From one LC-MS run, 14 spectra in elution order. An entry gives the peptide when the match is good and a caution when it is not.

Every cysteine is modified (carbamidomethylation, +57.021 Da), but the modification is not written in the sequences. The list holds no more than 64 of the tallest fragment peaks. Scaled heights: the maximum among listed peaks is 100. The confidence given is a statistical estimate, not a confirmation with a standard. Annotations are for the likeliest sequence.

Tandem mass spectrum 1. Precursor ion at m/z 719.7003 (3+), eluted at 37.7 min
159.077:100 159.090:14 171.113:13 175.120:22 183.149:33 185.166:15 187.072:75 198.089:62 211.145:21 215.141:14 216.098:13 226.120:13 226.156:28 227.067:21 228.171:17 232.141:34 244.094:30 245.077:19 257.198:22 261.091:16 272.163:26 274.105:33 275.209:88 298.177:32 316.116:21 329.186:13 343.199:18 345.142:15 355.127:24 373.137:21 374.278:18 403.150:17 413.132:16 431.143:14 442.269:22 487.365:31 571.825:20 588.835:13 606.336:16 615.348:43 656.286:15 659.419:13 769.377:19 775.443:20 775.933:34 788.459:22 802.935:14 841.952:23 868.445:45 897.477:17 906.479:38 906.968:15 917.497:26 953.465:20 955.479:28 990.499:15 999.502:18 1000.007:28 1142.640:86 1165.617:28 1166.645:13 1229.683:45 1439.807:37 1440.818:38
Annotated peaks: 275.209 -> y2 +KK | 374.278 -> y3 +V | 487.365 -> y4 +L | 659.419 -> y6 +GD | 788.459 -> y7 +E | 917.497 -> y8 +E | 1142.640 -> y10 +PK | 571.825 -> y10(2+) | 1229.683 -> y11 +S | 615.348 -> y11(2+) | 1439.807 -> y13 +PL | 841.952 -> y15(2+) +DQ | 906.479 -> y16(2+) +E | 999.502 -> y18(2+) +GE | 159.077 -> b2 +AS | 216.098 -> b3 +G | 345.142 -> b4 +E | 257.198 -> y2-18 | 606.336 -> y11-18(2+) | 775.443 -> y14-18(2+) | 775.933 -> y14-17(2+) | 897.477 -> y16-18(2+) | 990.499 -> y18-18(2+) | 198.089 -> b3-18 | 183.149 -> internal PL-28 | 187.072 -> internal GE | 211.145 -> internal PL | 226.120 -> internal QP | 226.156 -> internal PK | 227.067 -> internal ED-18 | 228.171 -> internal VK | 244.094 -> internal DQ | 245.077 -> internal ED | 274.105 -> internal SGE | 298.177 -> internal PLS | 316.116 -> internal GEE | 355.127 -> internal EDQ-18 | 373.137 -> internal EDQ | 403.150 -> internal SGEE | 431.143 -> internal GEED | 1000.007 -> y18(2+) 13C | 1440.818 -> y13 13C
Possible peptides:
#1 ASGEEDQPLSPKEEGDLVKK with an M+1 precursor | 0.99

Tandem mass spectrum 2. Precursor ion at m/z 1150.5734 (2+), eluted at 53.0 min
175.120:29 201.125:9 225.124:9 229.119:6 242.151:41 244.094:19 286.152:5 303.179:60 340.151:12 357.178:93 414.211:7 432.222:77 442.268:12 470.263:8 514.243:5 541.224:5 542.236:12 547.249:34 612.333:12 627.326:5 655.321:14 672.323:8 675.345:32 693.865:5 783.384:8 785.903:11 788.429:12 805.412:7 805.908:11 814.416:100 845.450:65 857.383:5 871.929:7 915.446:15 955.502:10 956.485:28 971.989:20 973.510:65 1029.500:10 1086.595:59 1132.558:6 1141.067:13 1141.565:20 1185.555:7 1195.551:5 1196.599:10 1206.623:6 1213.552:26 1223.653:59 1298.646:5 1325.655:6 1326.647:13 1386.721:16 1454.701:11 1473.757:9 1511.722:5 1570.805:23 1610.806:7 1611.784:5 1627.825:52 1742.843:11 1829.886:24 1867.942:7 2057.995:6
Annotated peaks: 175.120 -> y1 +R | 303.179 -> y2 +Q | 432.222 -> y3 +E | 547.249 -> y4 +D | 675.345 -> y5 +K | 788.429 -> y6 +L | 845.450 -> y7 +G | 973.510 -> y8 +Q | 1086.595 -> y9 +I | 1223.653 -> y10 +H | 612.333 -> y10(2+) | 1386.721 -> y11 +Y | 693.865 -> y11(2+) | 1473.757 -> y12 +S | 1570.805 -> y13 +P | 785.903 -> y13(2+) | 1627.825 -> y14 +G | 814.416 -> y14(2+) | 1742.843 -> y15 +D | 871.929 -> y15(2+) | 1829.886 -> y16 +S | 915.446 -> y16(2+) | 971.989 -> y17(2+) +I | 2057.995 -> y18 +D | 1029.500 -> y18(2+) | 242.151 -> b2 +LQ | 357.178 -> b3 +D | 470.263 -> b4 +I | 672.323 -> b6 +SD | 1213.552 -> b11 | 1326.647 -> b12 +I | 1454.701 -> b13 +Q | 1511.722 -> b14 +G | 1867.942 -> b17 +LKD | 286.152 -> y2-17 | 414.211 -> y3-18 | 955.502 -> y8-18 | 956.485 -> y8-17 | 1206.623 -> y10-17 | 1610.806 -> y14-17 | 805.412 -> y14-18(2+) | 805.908 -> y14-17(2+) | 225.124 -> b2-17 | 340.151 -> b3-17 | 1195.551 -> b11-18 | 442.268 -> a4 | 1185.555 -> a11 | 1298.646 -> a12 | 1141.067 -> p-18(2+) | 1141.565 -> p-17(2+) | 201.125 -> internal IS | 229.119 -> internal DI | 244.094 -> internal QD
Possible peptides:
#1 LQDISDGPSYHIQGLKDEQR with an M+1 precursor | 0.99

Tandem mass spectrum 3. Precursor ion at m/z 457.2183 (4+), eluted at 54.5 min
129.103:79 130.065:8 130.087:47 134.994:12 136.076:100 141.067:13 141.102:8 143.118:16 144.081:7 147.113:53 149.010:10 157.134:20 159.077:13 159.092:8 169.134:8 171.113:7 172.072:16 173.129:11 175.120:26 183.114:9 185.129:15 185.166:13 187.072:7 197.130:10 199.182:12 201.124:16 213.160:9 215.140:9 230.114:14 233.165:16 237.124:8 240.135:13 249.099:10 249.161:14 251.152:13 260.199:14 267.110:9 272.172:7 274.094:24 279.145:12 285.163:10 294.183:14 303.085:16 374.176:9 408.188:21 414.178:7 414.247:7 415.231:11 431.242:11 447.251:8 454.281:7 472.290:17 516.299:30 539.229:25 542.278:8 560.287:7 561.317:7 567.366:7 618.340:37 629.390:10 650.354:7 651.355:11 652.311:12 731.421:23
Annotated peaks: 147.113 -> y1 +K | 294.183 -> y2 +F | 431.242 -> y3 +H | 560.287 -> y4 +E | 129.103 -> y1-18 | 130.087 -> y1-17 | 542.278 -> y4-18 | 374.176 -> b3-17 | 414.178 -> internal EHF | 136.076 -> immonium Y
Possible peptides:
#1 KFDHTYLNDMEHFK with an M+1 precursor | 0.50
#2 something unlisted | 0.50

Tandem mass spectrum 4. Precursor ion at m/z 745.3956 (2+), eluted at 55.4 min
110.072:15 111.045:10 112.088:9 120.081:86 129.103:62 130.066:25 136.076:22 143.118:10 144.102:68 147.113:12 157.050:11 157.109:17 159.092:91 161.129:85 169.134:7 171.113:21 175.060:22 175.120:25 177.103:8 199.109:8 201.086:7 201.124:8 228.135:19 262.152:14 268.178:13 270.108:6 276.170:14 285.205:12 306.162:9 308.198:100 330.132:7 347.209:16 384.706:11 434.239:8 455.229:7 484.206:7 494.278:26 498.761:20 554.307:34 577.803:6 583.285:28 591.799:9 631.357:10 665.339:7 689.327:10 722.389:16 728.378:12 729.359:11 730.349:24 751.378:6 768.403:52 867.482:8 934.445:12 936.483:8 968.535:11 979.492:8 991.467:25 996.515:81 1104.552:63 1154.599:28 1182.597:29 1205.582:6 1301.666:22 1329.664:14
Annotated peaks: no assignments
Possible peptides: no peptide assigned

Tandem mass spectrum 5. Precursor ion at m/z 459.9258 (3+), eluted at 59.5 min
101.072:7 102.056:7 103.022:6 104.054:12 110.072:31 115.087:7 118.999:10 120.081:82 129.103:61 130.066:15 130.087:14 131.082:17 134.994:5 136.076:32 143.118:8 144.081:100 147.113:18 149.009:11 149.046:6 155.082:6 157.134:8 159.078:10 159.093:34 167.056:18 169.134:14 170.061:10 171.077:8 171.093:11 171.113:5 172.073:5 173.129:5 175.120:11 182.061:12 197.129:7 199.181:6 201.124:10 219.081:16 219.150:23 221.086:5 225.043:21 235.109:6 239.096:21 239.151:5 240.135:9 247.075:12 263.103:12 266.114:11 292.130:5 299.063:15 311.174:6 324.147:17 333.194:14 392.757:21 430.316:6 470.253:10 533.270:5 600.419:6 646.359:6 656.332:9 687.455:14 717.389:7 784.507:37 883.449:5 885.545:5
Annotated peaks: 175.120 -> y1 +R | 430.316 -> y3 +IK(+14.02) | 600.419 -> y5 +GI | 687.455 -> y6 +S | 784.507 -> y7 +P | 392.757 -> y7(2+) | 219.150 -> a2 | 104.054 -> immonium M | 120.081 -> immonium F
Possible peptides:
#1 VFDMTPSGIIK(+14.02)R | 0.70
#2 something unlisted | 0.30

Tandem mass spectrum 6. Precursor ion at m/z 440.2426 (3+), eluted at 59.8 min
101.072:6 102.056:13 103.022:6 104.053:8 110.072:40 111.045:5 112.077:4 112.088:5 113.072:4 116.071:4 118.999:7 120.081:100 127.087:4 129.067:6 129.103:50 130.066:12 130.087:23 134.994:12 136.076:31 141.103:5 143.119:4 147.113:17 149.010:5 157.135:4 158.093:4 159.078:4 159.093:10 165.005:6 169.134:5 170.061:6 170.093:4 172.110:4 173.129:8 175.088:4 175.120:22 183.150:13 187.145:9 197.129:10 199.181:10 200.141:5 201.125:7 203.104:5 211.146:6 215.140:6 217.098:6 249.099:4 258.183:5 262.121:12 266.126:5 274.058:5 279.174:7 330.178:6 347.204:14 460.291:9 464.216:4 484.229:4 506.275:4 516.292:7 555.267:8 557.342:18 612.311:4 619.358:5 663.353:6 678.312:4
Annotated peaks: no assignments
Possible peptides: unknown

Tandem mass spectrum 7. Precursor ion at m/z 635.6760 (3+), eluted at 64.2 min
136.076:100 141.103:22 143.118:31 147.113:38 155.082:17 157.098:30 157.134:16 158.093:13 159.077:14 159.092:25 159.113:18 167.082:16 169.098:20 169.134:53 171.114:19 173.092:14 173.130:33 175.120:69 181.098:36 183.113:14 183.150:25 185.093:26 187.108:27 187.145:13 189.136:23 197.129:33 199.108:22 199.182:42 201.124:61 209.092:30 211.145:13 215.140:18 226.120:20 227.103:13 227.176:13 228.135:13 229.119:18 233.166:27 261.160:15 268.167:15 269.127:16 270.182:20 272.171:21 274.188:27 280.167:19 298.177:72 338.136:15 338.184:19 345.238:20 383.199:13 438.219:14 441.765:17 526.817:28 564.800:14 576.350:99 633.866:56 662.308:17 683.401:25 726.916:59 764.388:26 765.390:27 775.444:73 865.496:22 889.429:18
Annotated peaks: 175.120 -> y1 +R | 441.765 -> y7(2+) | 526.817 -> y9(2+) +GL | 576.350 -> y10(2+) +V | 633.866 -> y11(2+) +D | 683.401 -> y12(2+) +V | 726.916 -> y13(2+) +S | 775.444 -> y14(2+) +P | 227.103 -> b2 +EP | 158.093 -> y1-17 | 865.496 -> y7-17 | 209.092 -> b2-18 | 338.136 -> b3-18 | 199.108 -> a2 | 268.167 -> internal GLP | 270.182 -> internal VGL
Possible peptides:
#1 EPEPSVDVGLPLR(+14.02)PTER | 0.60
#2 EPEPSVDVGLPLRPTE(+14.02)R | 0.20
#3 something unlisted | 0.20

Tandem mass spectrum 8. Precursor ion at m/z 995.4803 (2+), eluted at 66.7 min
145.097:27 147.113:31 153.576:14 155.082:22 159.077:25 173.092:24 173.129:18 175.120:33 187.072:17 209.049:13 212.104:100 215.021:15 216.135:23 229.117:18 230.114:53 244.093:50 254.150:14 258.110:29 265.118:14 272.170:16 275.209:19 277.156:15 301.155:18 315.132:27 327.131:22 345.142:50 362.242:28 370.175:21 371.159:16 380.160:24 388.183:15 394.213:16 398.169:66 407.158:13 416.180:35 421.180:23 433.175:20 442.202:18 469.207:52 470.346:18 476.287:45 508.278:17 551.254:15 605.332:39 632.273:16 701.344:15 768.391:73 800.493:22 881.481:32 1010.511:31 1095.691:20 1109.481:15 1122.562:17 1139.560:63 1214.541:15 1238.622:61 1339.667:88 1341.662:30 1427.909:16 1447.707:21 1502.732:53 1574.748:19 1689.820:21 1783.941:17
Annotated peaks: 147.113 -> y1 +K | 275.209 -> y2 +K | 362.242 -> y3 +S | 476.287 -> y4 +N | 605.332 -> y5 +E | 768.391 -> y6 +Y | 881.481 -> y7 +L | 1010.511 -> y8 +E | 1139.560 -> y9 +E | 1238.622 -> y10 +V | 1339.667 -> y11 +T | 1502.732 -> y12 +Y | 173.092 -> b2 +AT | 230.114 -> b3 +G | 301.155 -> b4 +A | 416.180 -> b5 +D | 155.082 -> b2-18 | 212.104 -> b3-18 | 398.169 -> b5-18 | 469.207 -> b6-18 | 632.273 -> b7-18 | 145.097 -> a2 | 388.183 -> a5 | 159.077 -> internal TG | 187.072 -> internal AD | 216.135 -> internal SK | 229.117 -> internal VE | 244.093 -> internal EN | 258.110 -> internal ADA | 265.118 -> internal YT | 277.156 -> internal LY | 315.132 -> internal GADA | 345.142 -> internal TGAD | 407.158 -> internal YEN
Possible peptides:
#1 ATGADAYTVEELYENSKK with an M+1 precursor | 0.99

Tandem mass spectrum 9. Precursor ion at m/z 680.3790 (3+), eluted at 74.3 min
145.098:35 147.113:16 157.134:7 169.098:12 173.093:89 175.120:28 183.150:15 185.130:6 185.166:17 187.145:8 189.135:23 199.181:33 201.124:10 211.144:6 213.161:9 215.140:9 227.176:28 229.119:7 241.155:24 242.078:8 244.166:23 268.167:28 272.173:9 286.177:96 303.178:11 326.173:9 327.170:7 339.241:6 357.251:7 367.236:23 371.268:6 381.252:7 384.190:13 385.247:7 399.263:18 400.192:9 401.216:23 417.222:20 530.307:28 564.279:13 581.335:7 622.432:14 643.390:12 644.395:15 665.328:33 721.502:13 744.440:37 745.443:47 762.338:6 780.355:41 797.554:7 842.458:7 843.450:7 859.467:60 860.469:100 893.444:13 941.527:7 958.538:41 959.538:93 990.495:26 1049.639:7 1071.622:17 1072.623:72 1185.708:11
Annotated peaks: no assignments
Possible peptides: no peptide assigned

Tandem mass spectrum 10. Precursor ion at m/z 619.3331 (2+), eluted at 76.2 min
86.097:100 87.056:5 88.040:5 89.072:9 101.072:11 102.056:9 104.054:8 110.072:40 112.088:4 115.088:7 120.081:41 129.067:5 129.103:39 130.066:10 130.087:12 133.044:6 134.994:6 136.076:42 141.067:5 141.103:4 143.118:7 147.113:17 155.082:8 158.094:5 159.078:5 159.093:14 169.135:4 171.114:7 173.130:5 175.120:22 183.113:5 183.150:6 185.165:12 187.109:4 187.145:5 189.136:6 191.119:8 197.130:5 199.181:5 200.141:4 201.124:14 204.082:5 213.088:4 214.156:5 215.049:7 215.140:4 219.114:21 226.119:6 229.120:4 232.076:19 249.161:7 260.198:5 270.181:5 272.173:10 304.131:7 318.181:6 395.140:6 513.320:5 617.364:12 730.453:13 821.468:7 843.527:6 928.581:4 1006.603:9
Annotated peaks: 175.120 -> y1 +R | 318.181 -> y2 +E(+14.02) | 617.364 -> y5 +SVI | 730.453 -> y6 +I | 843.527 -> y7 +I | 1006.603 -> y8 +Y | 232.076 -> b2 +AC | 395.140 -> b3 +Y | 158.094 -> y1-17 | 204.082 -> a2 | 86.097 -> immonium L/I | 112.088 -> immonium R-17 | 133.044 -> immonium C(cam) | 136.076 -> immonium Y
Possible peptides:
#1 ACYIISVIE(+14.02)R | 0.90

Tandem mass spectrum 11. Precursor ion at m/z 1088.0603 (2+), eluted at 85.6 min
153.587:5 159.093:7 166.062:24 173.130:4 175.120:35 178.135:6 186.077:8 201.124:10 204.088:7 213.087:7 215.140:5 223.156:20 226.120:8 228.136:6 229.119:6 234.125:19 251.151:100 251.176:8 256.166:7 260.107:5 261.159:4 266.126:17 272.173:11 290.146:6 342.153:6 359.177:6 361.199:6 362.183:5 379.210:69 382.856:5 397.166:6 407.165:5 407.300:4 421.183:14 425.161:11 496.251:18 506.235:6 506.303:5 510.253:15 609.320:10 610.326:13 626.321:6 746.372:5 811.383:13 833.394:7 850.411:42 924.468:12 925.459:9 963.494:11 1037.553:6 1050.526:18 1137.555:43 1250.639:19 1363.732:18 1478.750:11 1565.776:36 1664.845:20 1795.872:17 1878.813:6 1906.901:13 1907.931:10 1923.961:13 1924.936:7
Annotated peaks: 175.120 -> y1 +R | 496.251 -> y4 +SAY | 850.411 -> y7 +PQE | 963.494 -> y8 +L | 1050.526 -> y9 +S | 1137.555 -> y10 +S | 1250.639 -> y11 +I | 1363.732 -> y12 +L | 1478.750 -> y13 +D | 1565.776 -> y14 +S | 1664.845 -> y15 +V | 1795.872 -> y16 +M | 1923.961 -> y17 +Q | 251.151 -> b2 +LH | 379.210 -> b3 +Q | 510.253 -> b4 +M | 609.320 -> b5 +V | 811.383 -> b7 +SD | 924.468 -> b8 +L | 1037.553 -> b9 +I | 833.394 -> y7-17 | 1906.901 -> y17-17 | 361.199 -> b3-18 | 362.183 -> b3-17 | 223.156 -> a2 | 173.130 -> internal IS-28 | 201.124 -> internal IS | 226.120 -> internal PQ | 229.119 -> internal DL | 260.107 -> internal QM | 266.126 -> internal HQ | 359.177 -> internal QMV | 397.166 -> internal HQM | 610.326 -> b5 13C
Possible peptides:
#1 LHQMVSDLISSLPQESAYR with an M+1 precursor | 0.99

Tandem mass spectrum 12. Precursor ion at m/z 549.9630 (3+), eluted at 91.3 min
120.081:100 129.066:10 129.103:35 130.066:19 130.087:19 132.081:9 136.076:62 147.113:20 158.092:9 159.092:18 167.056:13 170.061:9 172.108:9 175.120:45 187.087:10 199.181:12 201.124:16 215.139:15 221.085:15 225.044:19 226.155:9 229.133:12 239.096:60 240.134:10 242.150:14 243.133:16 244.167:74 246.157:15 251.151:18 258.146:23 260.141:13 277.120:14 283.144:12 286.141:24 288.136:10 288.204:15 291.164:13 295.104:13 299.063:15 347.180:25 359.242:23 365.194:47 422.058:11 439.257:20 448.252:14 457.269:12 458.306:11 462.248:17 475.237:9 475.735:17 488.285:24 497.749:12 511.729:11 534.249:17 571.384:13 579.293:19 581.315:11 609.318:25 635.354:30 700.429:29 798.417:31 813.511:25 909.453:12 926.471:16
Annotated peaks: 246.157 -> y2 +GR(+14.02) | 359.242 -> y3 +I | 488.285 -> y4 +E | 635.354 -> y5 +F | 798.417 -> y6 +Y | 926.471 -> y7 +Q | 251.151 -> b2 +HL | 365.194 -> b3 +N | 462.248 -> b4 +P | 609.318 -> b5 +F | 172.108 -> y1-17 | 229.133 -> y2-17 | 909.453 -> y7-17 | 347.180 -> b3-18 | 120.081 -> immonium F | 136.076 -> immonium Y
Possible peptides:
#1 HLNPFIQYFEIGR(+14.02) | 0.65
#2 something unlisted | 0.35

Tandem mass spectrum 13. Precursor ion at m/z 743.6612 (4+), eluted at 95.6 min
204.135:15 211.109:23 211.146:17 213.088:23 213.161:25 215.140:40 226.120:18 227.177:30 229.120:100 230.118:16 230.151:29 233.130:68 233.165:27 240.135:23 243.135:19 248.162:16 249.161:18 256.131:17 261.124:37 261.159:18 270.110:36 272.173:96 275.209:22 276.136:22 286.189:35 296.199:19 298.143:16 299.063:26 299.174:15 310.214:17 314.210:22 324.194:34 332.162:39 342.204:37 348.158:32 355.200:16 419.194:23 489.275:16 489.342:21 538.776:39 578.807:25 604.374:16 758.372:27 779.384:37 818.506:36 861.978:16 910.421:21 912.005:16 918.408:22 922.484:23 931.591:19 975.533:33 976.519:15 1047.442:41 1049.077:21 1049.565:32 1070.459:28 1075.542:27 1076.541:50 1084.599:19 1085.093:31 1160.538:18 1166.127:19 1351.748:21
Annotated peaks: 275.209 -> y2 +KK | 489.342 -> y4 +LT | 604.374 -> y5 +D | 818.506 -> y7 +TI | 931.591 -> y8 +I | 1351.748 -> y11 +EQY | 861.978 -> y14(2+) +NEK | 975.533 -> y17(2+) +GAV | 1049.077 -> y18(2+) +F | 1084.599 -> y19(2+) +A | 1166.127 -> y20(2+) +Y | 229.120 -> b2 +EV | 342.204 -> b3 +L | 1076.541 -> b19(2+) | 211.109 -> b2-18 | 324.194 -> b3-18 | 314.210 -> a3 | 276.136 -> internal AFG | 332.162 -> internal PYA | 348.158 -> internal SPY | 419.194 -> internal SPYA | 1085.093 -> y19(2+) 13C
Possible peptides:
#1 EVLISPYAFGAVNEKEQYITIDLTKK with an M+2 precursor | 0.99

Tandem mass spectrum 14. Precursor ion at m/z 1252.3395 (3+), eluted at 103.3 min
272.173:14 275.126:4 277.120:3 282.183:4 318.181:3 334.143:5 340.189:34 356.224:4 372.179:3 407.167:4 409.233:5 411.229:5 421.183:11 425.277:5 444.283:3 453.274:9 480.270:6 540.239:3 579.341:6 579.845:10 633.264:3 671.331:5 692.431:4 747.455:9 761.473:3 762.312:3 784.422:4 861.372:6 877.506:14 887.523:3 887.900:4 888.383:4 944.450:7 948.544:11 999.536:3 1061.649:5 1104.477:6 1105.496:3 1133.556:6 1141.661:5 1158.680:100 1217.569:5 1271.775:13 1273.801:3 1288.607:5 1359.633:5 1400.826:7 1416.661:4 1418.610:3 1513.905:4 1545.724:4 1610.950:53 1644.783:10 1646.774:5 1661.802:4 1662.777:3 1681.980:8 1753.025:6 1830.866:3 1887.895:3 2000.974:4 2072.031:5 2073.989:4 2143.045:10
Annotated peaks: 272.173 -> y2 +PR | 409.233 -> y3 +H | 480.270 -> y4 +A | 579.341 -> y5 +V | 692.431 -> y6 +I | 877.506 -> y8 +GQ | 948.544 -> y9 +A | 1158.680 -> y11 +PL | 579.845 -> y11(2+) | 1271.775 -> y12 +I | 1400.826 -> y13 +E | 1513.905 -> y14 +L | 1610.950 -> y15 +P | 1681.980 -> y16 +A | 1753.025 -> y17 +A | 356.224 -> b3 +LLE | 671.331 -> b6 +EGE | 784.422 -> b7 +L | 1133.556 -> b10 +PDH | 1416.661 -> b13 +PAD | 1545.724 -> b14 +E | 1644.783 -> b15 +V | 1830.866 -> b16 +W | 1887.895 -> b17 +G | 944.450 -> b17(2+) | 2000.974 -> b18 +L | 2072.031 -> b19 +A | 2143.045 -> b20 +A | 1141.661 -> y11-17 | 282.183 -> internal APL | 340.189 -> internal ELP | 372.179 -> internal LEE | 411.229 -> internal APLE | 421.183 -> internal DHPA | 453.274 -> internal PLEI | 633.264 -> internal PDHPAD
Possible peptides:
#1 LLEEGELPDHPADEVWGLAAPLEIPLAGQIVAHPR with an M+2 precursor | 0.99

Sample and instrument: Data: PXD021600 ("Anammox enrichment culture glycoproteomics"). The study covers Candidatus Kuenenia stuttgartensis and Candidatus Brocadia sapporoensis. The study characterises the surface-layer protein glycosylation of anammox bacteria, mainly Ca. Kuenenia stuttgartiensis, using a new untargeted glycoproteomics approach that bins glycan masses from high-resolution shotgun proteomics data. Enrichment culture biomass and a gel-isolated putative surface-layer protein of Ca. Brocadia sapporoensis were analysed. Conditions of this sample: material: enrichment culture biomass. Cleavage enzyme: trypsin. Run on Q Exactive, fragmented with HCD.